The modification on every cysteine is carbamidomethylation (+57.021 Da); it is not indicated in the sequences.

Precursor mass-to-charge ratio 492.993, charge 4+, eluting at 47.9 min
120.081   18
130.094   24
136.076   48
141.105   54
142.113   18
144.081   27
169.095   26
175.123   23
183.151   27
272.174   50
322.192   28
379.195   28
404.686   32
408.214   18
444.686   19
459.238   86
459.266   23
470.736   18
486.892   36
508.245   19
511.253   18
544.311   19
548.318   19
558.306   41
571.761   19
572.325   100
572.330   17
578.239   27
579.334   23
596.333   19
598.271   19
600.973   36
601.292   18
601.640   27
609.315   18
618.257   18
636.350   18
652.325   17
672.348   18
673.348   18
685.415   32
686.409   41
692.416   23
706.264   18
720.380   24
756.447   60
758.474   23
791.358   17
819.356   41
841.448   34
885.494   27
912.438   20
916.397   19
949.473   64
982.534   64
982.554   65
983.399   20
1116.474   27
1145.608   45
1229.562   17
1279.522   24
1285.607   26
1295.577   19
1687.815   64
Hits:
1) APLTGHSCYPEALLHFR [0.99]
Modified residues: only the fixed ones
Chemical formula: C89H133N25O24S
Matched intensity: 35%
Backbone bonds with an ion: 11 of 16
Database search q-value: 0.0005
Precursor neutral mass: 1967.943 Da
Assignments:
- 120.08: immonium F
- 136.08: immonium Y
- 141.11: a(2)
- 169.10: b(2)
- 322.19: y(2)
- 459.24: y(3)
- 572.33: y(4)
- 598.27: b(11)-H2O 2+
- 600.97: y(15) 3+
- 685.42: y(5)
- 756.45: y(6)
- 885.49: y(7)
- 949.47: y(16) 2+
- 982.55: y(8)
- 1145.61: y(9)
- 1687.82: y(14)

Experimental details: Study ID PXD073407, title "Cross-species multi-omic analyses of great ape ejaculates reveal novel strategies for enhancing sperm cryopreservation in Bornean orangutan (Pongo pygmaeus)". The study's record names Pan troglodytes and Pongo pygmaeus. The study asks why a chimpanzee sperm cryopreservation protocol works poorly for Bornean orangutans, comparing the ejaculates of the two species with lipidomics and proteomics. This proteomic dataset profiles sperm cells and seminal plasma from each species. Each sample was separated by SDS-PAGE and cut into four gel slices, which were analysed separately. Recorded for this sample: material: seminal plasma. The peptides come from proteins digested with trypsin. Source instrument: Orbitrap Fusion.